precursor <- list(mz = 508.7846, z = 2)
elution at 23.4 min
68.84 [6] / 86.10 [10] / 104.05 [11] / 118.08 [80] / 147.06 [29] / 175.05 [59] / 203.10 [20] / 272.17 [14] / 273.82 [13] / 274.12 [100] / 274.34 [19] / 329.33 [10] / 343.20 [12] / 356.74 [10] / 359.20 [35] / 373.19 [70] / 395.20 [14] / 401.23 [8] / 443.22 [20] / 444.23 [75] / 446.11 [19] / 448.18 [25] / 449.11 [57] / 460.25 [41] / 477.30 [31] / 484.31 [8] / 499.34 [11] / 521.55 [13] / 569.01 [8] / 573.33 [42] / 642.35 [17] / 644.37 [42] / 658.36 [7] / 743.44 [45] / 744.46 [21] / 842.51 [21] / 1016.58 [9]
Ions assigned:
y2 +PR 272.17
y3 +S 359.20
y4 +T 460.25
y5 +L 573.33
y6 +A 644.37
y7 +V 743.44
y8 +V 842.51
b1 +(+43.01)-M 175.05
b2 +V 274.12
b3 +V 373.19
b4 +A 444.23
b6 +LT 658.36
y4-NH3 443.22
a1 147.06
imm. L/I 86.10
imm. M 104.05
Proposed sequence: (+43.01)-MVVALTSPR (0.90)
Calculated monoisotopic mass: 1015.5485 Da
Precursor error: +6.1 ppm
Intensity explained: 60%
Bonds covered: 7 of 8
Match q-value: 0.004

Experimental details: enzyme=trypsin. Ion dissociation was performed by CID.